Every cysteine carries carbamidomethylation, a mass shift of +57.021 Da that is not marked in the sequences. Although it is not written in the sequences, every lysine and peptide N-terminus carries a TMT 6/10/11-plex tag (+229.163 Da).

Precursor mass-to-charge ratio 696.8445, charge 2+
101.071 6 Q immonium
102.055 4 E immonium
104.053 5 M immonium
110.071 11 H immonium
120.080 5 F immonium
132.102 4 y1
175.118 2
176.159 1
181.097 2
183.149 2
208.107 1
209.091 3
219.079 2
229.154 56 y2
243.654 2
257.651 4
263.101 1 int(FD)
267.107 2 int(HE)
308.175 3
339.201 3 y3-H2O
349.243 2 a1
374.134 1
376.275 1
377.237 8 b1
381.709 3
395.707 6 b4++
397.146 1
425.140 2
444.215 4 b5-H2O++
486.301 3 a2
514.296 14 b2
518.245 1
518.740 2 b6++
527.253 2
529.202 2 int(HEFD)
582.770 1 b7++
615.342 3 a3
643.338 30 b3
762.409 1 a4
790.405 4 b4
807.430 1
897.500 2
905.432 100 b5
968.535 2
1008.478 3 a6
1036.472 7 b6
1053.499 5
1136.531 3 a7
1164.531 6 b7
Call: FHEFDMQPL
Confidence: confident, 99%
Modifications: only the fixed ones | Calculated mass: 1391.6747 Da | Precursor error: -0.2 ppm | Backbone bonds with an ion: 8 of 8 | Source protein: LIM domain-containing protein (NEMVEDRAFT_v1g160257, A7RLT9) | Organism: Nematostella vectensis | Observed mass: 1391.674 Da | Peptide ends: one end was not made by the enzyme | Residues the ladder does not order: none

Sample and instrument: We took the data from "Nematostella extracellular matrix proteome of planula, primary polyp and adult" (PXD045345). The origin of the sample is Nematostella vectensis. Sample details: material: decellularized mesoglea (extracellular matrix). Digested with trypsin. The spectra were recorded on Q Exactive.